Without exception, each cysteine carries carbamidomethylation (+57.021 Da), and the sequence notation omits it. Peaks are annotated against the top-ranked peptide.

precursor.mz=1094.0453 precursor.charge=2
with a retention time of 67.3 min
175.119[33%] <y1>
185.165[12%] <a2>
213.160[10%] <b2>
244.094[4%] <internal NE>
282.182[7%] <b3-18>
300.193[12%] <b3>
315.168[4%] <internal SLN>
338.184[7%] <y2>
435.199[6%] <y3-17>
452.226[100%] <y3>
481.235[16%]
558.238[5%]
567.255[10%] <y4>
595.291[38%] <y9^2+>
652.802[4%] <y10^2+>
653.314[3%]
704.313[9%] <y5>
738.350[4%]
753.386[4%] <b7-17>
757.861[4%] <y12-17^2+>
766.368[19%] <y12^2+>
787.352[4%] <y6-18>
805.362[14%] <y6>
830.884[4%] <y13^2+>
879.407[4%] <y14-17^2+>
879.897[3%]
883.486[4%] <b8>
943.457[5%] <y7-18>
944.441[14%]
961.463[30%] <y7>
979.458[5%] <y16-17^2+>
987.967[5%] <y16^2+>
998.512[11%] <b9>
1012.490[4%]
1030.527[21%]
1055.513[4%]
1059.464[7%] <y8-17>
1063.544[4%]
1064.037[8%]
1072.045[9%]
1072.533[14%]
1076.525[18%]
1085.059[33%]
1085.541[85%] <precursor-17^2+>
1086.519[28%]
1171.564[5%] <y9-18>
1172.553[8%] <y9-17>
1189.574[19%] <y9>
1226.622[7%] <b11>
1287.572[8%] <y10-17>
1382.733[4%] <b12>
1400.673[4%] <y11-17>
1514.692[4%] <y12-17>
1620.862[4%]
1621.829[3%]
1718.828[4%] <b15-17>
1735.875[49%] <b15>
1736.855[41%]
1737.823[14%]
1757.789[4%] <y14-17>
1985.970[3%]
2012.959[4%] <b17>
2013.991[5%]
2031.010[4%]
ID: LVSLNENLDIDRTHDNYR, 0.99
Modifications: none
Chemical formula: C92H147N29O33
Calculated monoisotopic mass: 2186.0716 Da
Explained intensity: 69%
Bond coverage: 13 of 17
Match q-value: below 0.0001

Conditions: The sample was sourced from Bombyx mori. The sample: material: whole animal; time: pupa, day 3 post-pupation; stage: pupa. Protease used: trypsin. Acquisition: HCD on Orbitrap Exploris 480.